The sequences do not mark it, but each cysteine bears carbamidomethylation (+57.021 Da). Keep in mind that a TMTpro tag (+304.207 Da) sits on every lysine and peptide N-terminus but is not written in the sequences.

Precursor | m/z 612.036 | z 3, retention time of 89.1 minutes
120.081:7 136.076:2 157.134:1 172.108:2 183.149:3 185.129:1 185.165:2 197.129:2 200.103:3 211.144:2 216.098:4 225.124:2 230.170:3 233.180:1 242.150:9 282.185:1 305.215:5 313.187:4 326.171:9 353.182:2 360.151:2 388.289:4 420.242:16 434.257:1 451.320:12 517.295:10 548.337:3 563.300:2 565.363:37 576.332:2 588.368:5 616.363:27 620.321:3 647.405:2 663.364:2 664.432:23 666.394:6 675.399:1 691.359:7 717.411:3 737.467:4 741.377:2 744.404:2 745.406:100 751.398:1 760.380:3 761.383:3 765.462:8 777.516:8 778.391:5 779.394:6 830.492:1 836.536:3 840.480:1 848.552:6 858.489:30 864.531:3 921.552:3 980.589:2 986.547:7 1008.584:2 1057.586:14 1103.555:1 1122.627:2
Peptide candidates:
- DPVEIQALVNK | near certain
Mods: only the fixed ones
Molecular formula: C70[13C]14H142N16[15N]4O24
Calculated monoisotopic mass: 1833.0857 Da
Matched intensity: 76%
Bond coverage: 10 of 10
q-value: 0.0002
Neutral mass: 1833.086 Da
Peak identities: b4 745.406, y2 565.363, b5 858.489, b3 616.363, y3 664.432, b1 420.242, b7 1057.586, y1 451.320, b2 517.295, internal IQ 242.150, internal PVE 326.171, y4 777.516, b6 986.547, y5 848.552, a3 588.368, cleaved tag 305.215, internal IQA 313.187, y2-NH3 548.337, a4 717.411, internal QA 200.103, internal PV 197.129, y3-NH3 647.405, internal QA-CO 172.108, a5 830.492, internal AL-CO 157.134, internal AL 185.129, b5-H2O 840.480

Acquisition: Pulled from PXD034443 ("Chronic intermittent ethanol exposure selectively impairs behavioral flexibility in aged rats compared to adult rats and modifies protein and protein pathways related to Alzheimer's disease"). Source species: Rattus norvegicus. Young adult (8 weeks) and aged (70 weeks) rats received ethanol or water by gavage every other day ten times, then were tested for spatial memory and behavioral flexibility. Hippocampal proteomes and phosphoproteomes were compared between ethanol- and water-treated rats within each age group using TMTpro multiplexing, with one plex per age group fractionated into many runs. Sample conditions: material: hippocampus; time: young adult (8 weeks old at start); tmt mix: ethanol gavage and water gavage rats; fraction: 3. For digestion, trypsin was used. MS instrument: Q Exactive HF.